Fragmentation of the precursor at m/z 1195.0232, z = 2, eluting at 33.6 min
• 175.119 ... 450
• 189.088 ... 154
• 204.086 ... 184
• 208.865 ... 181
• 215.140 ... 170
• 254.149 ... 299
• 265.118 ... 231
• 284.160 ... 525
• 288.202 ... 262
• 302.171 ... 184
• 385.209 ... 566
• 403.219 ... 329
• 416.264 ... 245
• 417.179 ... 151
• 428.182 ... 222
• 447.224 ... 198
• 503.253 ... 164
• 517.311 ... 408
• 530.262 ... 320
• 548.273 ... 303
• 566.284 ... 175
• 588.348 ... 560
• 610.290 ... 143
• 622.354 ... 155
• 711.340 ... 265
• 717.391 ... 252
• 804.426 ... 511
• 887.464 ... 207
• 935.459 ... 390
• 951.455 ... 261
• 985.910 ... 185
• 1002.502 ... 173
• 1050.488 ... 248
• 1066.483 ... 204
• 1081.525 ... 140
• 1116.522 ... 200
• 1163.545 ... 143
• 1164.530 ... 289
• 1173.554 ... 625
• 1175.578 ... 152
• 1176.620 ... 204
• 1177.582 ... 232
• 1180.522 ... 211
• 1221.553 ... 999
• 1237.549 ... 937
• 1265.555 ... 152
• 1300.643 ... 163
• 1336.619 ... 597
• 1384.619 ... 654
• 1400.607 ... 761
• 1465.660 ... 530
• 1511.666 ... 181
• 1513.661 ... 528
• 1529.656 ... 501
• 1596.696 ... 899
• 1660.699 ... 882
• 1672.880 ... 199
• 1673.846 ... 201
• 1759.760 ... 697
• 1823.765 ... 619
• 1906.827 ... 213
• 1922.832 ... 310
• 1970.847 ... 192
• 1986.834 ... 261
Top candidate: TSLTYYM[+15.9949]EYGNDMSEATQLR
Reliability: uncertain, 50%
Runners-up: TSLTYYMEYGNDM[+15.9949]SEATQLR (uncertain, 45%)
The site of the modification is ambiguous.
Source protein: Peptidase metallopeptidase domain-containing protein (PMEA_00016443, A0AAU9VQW1); Location: 624-643
Fragment matches, taking the likeliest candidate: y11 = 1221.553, y14-64 = 1596.696, y14 = 1660.699, y15-64 = 1759.760, y12 = 1384.619, y15 = 1823.765, b4-18 = 385.209, y5 = 588.348, y13 = 1513.661, b3-18 = 284.160, y7 = 804.426, y1 = 175.119, y4 = 517.311, y8 = 935.459, b4 = 403.219, y16-64 = 1922.832, b5-18 = 548.273, y10 = 1164.530, b6-18 = 711.340, y2 = 288.202, y16 = 1986.834, y6 = 717.391, y9 = 1050.488, y3 = 416.264, TY internal = 265.118, TYY internal = 428.182, b3 = 302.171, b5 = 566.284, LT internal = 215.140, b2 = 189.088

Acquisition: The biological material was derived from Pocillopora acuta. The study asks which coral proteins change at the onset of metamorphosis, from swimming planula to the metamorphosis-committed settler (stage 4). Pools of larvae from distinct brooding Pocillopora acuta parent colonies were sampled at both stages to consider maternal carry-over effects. Recorded for this sample: material: whole larvae (pool of 10); time: stage 4 settler. Proteolysis was carried out with trypsin. Mass spectrometer Q Exactive HF, fragmentation HCD.